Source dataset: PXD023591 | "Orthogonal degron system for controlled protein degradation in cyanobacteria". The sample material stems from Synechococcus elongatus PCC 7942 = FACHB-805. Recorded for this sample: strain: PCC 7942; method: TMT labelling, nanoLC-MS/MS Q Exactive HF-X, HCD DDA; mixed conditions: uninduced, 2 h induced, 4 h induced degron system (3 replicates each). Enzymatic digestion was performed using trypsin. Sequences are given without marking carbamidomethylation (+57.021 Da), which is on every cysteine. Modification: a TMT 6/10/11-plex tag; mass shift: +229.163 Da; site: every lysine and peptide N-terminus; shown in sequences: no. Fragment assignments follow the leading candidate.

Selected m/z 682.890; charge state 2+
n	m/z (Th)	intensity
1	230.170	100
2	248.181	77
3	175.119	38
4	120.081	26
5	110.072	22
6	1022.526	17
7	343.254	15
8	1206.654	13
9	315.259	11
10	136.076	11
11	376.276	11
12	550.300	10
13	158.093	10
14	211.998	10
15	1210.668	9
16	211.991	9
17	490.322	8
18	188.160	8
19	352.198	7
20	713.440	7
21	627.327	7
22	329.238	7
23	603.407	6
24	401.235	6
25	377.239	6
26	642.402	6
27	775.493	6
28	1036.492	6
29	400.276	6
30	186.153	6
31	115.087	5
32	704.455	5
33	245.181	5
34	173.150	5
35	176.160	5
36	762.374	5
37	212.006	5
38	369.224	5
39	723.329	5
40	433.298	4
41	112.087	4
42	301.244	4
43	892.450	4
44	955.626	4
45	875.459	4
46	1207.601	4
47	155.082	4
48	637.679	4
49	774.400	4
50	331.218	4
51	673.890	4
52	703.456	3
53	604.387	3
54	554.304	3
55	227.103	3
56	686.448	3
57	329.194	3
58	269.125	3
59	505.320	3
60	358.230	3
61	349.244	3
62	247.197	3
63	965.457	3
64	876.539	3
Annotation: 230.170 intact tag, 175.119 y1, 120.081 Imm-F, 1022.526 y9, 343.254 b1, 315.259 a1, 158.093 y1-NH3, 490.322 b2, 603.407 b3, 775.493 b5, 704.455 b4, 762.374 y7, 112.087 Imm-R-NH3, 875.459 y8, 673.890 parent-H2O++, 686.448 b4-H2O, 876.539 b6
Putative IDs:
#1 IFLTATNAER (99%)
Mods: only the fixed ones; Elemental formula: C58[13C]4H102N15[15N]O18; Share of listed intensity explained: 43%; Cleavages seen: 7 of 9; Organism: Synechococcus elongatus; Observed mass: 1363.765 Da; Residues whose order the peaks leave open: N7-E9